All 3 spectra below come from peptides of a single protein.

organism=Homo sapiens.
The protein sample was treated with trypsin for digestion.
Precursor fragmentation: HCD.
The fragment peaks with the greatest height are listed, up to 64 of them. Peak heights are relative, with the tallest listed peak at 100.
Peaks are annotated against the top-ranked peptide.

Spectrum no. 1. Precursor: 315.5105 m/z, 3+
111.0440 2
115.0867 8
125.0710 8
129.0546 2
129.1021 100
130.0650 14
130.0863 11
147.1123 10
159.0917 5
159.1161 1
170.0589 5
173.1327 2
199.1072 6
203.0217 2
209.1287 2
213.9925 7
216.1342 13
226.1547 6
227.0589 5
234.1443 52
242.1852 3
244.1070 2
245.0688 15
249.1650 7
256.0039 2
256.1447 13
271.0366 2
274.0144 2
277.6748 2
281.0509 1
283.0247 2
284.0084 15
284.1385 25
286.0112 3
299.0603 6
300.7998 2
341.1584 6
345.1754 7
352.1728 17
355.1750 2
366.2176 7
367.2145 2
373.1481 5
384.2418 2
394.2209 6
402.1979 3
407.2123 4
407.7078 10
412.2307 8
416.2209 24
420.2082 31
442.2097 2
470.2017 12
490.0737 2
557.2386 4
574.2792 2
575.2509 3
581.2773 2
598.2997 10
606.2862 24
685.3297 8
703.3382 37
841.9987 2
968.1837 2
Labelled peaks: y1 at 147.1123, y2 at 234.1443, y4 at 420.2082, y5 at 606.2862, y6 at 703.3382, y6^2+ at 352.1728, y7^2+ at 416.2209, b2 at 242.1852, y1-18 at 129.1021, y1-17 at 130.0863, y2-18 at 216.1342, y3-18 at 345.1754, y4-18 at 402.1979, y6-18 at 685.3297, y7-18^2+ at 407.2123, y7-17^2+ at 407.7078, int KP at 226.1547, int WG at 244.1070, int PW-28 at 256.1447, int PW at 284.1385, int PWG at 341.1584, int WGQ[+0.9840] at 373.1481, int KPW at 412.2307, int PWGQ[+0.9840] at 470.2017, Imm-W at 159.0917
Top candidate: LKPWGQ[+0.9840]SK
P(correct): 99%
Lower-ranked matches: none in contention

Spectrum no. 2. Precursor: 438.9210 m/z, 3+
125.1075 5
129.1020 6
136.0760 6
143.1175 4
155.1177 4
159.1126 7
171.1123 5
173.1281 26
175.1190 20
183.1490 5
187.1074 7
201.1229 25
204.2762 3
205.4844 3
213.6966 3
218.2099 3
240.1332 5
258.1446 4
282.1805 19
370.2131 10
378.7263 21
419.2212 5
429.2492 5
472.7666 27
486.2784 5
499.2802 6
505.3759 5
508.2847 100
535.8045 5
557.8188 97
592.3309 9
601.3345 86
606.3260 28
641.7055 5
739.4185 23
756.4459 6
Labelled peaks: y1 at 175.1190, y6 at 756.4459, y6^2+ at 378.7263, y7^2+ at 429.2492, y8^2+ at 472.7666, y9^2+ at 508.2847, y10^2+ at 557.8188, y11^2+ at 601.3345, b2 at 201.1229, y6-17 at 739.4185, y6-17^2+ at 370.2131, y9-18^2+ at 499.2802, y11-18^2+ at 592.3309, b3-18 at 282.1805, a2 at 173.1281, int VA-28 at 143.1175, int SV-28 at 159.1126, int VA at 171.1123, int SV at 187.1074, int SVA-18 at 240.1332, int SVA at 258.1446
Top candidate: LSVASTPISQRR
P(correct): 99%
Lower-ranked matches: none in contention

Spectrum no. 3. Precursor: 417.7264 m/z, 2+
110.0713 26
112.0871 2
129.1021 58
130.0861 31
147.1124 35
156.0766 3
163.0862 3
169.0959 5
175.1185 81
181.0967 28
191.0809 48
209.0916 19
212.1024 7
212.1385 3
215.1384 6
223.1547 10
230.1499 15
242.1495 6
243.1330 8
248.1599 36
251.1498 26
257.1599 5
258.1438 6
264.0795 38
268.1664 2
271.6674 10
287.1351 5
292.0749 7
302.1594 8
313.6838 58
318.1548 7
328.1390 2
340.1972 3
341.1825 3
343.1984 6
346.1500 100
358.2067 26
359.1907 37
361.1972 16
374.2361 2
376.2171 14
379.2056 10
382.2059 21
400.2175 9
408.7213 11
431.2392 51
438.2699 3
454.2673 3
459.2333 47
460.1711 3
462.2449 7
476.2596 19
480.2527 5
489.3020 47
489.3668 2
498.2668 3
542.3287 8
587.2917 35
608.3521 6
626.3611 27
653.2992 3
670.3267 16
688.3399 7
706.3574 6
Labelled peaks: y1 at 147.1124, y2 at 248.1599, y3 at 376.2171, y4 at 489.3020, y5 at 626.3611, y5^2+ at 313.6838, b2 at 209.0916, b3 at 346.1500, b4 at 459.2333, b5 at 587.2917, b6 at 688.3399, y1-18 at 129.1021, y1-17 at 130.0861, y2-18 at 230.1499, y3-18 at 358.2067, y3-17 at 359.1907, y5-18 at 608.3521, b2-18 at 191.0809, b3-18 at 328.1390, b6-18 at 670.3267, a2 at 181.0967, a3 at 318.1548, a4 at 431.2392, prec-18^2+ at 408.7213, int HL-28 at 223.1547, int LQ at 242.1495, int HL at 251.1498, int LQT at 343.1984, int HLQ at 379.2056, int PHLQ at 476.2596, int HLQT at 480.2527, Imm-H at 110.0713
Top candidate: [-17.0265]-QPHLQTK
P(correct): 99%
Lower-ranked matches: none in contention

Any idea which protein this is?
Nucleolar and spindle-associated protein 1 (NUSAP1, Q9BXS6).

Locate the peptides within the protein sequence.
LSVASTPISQRR (239-250), LKPWGQSK (377-384), QPHLQTK (405-411).

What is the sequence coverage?
27 of 441 amino acid residues (6%).